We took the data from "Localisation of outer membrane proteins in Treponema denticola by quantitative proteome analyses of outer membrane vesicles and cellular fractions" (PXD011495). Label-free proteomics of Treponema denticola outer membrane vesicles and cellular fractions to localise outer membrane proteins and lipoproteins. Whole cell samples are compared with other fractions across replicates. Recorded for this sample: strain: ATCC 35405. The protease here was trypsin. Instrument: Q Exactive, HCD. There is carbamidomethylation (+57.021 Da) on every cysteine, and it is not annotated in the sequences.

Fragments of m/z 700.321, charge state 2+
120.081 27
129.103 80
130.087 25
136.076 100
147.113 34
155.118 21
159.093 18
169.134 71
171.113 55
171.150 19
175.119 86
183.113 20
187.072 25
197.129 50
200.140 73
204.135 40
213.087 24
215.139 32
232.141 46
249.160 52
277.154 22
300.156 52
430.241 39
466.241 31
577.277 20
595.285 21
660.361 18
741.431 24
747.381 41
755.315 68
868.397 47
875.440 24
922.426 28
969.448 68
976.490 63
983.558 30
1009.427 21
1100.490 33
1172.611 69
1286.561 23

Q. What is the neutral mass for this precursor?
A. Computed: 1398.627 Da. Method: (m/z − 1.00728) × 2.

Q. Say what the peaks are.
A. [(136.076, "Imm-Y"), (171.113, "b2"), (175.119, "y1"), (300.156, "b3"), (466.241, "y3"), (577.277, "y4-H2O"), (595.285, "y4"), (755.315, "y5"), (868.397, "y6"), (969.448, "y7"), (1100.490, "y8"), (1286.561, "y10")]

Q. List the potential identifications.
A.
1. LGEMTLCEYQR, probability 99%

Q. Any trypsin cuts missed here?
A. Missed sites: 0.

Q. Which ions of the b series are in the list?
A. b2 and b3.

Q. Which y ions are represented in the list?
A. y1, y3, y4, y5, y6, y7, y8 and y10.